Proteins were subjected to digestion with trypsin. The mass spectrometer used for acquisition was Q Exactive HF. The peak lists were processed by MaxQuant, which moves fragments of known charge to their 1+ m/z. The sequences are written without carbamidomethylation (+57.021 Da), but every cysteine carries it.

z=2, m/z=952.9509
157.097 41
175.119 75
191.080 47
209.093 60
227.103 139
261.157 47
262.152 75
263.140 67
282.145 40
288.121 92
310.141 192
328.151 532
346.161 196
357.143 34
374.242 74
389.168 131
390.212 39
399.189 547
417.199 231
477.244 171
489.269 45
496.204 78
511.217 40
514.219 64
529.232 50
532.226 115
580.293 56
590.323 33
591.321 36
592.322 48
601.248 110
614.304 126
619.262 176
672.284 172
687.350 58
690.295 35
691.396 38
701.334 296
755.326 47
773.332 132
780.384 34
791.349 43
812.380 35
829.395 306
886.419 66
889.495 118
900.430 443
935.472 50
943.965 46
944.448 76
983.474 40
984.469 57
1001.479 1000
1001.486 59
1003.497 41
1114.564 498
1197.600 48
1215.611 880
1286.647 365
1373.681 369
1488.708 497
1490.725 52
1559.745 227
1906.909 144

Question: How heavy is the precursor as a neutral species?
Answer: 1903.887 Da; that is (m/z − 1.00728) times 2.

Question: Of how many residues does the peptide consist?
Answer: The peptide has 18 residues.

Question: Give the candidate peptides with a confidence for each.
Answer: [Acetyl]-TTTADSATITAQSHSQSR (confidence 0.99)

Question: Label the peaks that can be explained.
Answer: 1001.479 is y9, 1215.611 is y11, 399.189 is b4-H2O, 328.151 is b3-H2O, 1114.564 is y10, 1488.708 is y14, 900.430 is y8, 1373.681 is y13, 1286.647 is y12, 829.395 is y7, 701.334 is y6, 417.199 is b4, 1559.745 is y15, 346.161 is b3, 619.262 is b6, 672.284 is b7-H2O, 477.244 is y4, 227.103 is b2-H2O, 773.332 is b8-H2O, 389.168 is int(TTAD), 614.304 is y5, 532.226 is b5, 601.248 is b6-H2O, 288.121 is int(TAD), 944.448 is p-NH3++, 175.119 is y1, 262.152 is y2, 886.419 is b9-H2O, 514.219 is b5-H2O, 687.350 is y13++, 1197.600 is y11-H2O, 791.349 is b8, 983.474 is y9-H2O, 390.212 is y3, 690.295 is b7, 780.384 is y15++

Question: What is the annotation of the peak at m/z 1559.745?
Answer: Ion: y15. m/z: 1559.745. Corresponds to the last 15 residues (ADSATITAQSHSQSR), charge 1+.

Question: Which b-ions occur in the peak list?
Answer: b3, b4, b5, b6, b7 and b8.